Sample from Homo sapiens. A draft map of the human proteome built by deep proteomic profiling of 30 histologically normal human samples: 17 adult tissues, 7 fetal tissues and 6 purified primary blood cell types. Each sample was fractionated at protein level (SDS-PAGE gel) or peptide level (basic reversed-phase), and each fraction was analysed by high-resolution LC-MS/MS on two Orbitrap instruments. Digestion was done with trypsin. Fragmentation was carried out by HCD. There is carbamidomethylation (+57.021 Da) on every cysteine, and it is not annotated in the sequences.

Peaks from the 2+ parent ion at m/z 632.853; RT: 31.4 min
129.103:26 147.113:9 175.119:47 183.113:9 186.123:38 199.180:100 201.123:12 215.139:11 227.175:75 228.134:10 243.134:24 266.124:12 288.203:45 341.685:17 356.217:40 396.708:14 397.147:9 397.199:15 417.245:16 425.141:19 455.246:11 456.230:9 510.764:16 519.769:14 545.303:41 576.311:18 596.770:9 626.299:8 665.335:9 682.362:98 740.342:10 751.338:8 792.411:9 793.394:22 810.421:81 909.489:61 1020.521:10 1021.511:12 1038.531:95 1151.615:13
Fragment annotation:
y_1: 175.12
a_2: 199.18
int(LE-28): 215.14
b_2: 227.18
int(VQ): 228.13
int(LE): 243.13
int(QH): 266.12
y_2: 288.20
y_5^2: 341.69
b_3: 356.22
y_6-18^2: 396.71
y_6-17^2: 397.20
y_3: 417.25
y_7^2: 455.25
y_8-18^2: 510.76
y_8^2: 519.77
y_4: 545.30
y_9^2: 576.31
y_5-17: 665.34
y_5: 682.36
y_6-18: 792.41
y_6-17: 793.39
y_6: 810.42
y_7: 909.49
y_8-18: 1020.52
y_8-17: 1021.51
y_8: 1038.53
y_9: 1151.62
Putative peptide: LLEVQHQELR 99%
Explained intensity: 85%
Bonds covered: 9 of 9
From protein: Unconventional myosin-VIIb (MYO7B, Q6PIF6)
Location: 358-367
Observed mass: 1263.691 Da
Residues whose order the peaks leave open: none